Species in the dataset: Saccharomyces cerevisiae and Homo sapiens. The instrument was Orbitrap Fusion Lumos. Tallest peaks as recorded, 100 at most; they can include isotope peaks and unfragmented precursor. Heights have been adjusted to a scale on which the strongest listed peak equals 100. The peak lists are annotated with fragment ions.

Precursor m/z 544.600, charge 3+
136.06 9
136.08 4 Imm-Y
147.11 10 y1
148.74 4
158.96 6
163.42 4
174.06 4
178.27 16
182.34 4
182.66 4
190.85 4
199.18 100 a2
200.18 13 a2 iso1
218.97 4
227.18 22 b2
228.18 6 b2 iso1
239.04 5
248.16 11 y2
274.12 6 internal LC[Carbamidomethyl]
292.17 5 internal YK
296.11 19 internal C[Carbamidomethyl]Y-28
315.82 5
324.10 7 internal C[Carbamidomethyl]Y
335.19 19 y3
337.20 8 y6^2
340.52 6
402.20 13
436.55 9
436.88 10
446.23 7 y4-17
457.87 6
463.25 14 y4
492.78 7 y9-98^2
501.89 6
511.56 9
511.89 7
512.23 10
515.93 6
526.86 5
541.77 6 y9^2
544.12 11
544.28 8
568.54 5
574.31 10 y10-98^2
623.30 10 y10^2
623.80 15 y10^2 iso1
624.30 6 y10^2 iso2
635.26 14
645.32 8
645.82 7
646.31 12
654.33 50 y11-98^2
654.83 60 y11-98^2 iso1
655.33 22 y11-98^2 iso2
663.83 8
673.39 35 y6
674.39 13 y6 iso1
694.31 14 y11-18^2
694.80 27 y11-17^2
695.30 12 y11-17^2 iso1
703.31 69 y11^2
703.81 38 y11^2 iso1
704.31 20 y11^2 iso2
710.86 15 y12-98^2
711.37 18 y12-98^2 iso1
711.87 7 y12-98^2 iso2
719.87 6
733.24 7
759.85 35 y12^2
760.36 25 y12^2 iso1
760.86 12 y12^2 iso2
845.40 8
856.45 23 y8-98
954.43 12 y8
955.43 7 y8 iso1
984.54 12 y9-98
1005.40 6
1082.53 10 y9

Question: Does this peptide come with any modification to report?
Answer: Yes. What should be reported: carbamidomethylation on C3 and phosphorylation on S7.

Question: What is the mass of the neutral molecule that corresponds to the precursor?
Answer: With 1.00728 as the proton mass, (m/z − 1.00728) × 3 = 1630.778 Da.

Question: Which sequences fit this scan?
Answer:
- LLC[Carbamidomethyl]YKNS[Phospho]PIQSTK, high